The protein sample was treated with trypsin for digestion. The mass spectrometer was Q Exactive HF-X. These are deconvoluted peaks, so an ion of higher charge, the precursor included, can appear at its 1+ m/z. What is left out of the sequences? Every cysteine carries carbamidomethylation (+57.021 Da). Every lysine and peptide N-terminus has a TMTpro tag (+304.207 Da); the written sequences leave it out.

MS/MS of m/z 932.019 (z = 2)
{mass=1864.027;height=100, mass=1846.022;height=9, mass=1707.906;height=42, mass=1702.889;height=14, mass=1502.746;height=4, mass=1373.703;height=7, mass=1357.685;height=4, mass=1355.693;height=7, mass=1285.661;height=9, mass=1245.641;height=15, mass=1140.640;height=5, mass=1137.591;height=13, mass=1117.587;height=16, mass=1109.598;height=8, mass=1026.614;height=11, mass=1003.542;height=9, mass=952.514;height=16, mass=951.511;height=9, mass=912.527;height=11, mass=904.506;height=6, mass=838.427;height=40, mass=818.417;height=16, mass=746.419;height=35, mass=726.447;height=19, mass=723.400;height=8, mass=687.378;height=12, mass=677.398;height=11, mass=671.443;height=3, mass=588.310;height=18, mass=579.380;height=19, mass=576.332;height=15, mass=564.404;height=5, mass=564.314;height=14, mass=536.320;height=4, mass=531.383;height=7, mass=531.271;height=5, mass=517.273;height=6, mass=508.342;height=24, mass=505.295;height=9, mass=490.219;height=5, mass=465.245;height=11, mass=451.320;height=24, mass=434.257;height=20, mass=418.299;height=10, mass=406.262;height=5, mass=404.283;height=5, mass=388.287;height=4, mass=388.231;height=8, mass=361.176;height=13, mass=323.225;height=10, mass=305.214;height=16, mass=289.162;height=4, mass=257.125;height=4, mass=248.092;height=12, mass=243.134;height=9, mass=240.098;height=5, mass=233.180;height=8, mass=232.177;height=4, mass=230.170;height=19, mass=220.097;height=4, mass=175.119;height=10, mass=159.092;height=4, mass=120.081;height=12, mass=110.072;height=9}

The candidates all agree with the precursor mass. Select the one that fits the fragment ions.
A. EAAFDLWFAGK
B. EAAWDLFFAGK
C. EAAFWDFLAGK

A, which is EAAFDLWFAGK. Matched b and y ions by option: 14 for A, 9 for B and 9 for C.

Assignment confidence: very strong
Ions assigned: Imm-F at 120.081, Imm-W at 159.092, cleaved tag at 305.214, a1 at 406.262, b1 at 434.257, y1 at 451.320, b2 at 505.295, y2 at 508.342, b3 at 576.332, y3 at 579.380, b4 at 723.400, y4 at 726.447, b5 at 838.427, y5 at 912.527, b6 at 951.511, a7 at 1109.598, b7 at 1137.591, y7 at 1140.640, b9 at 1355.693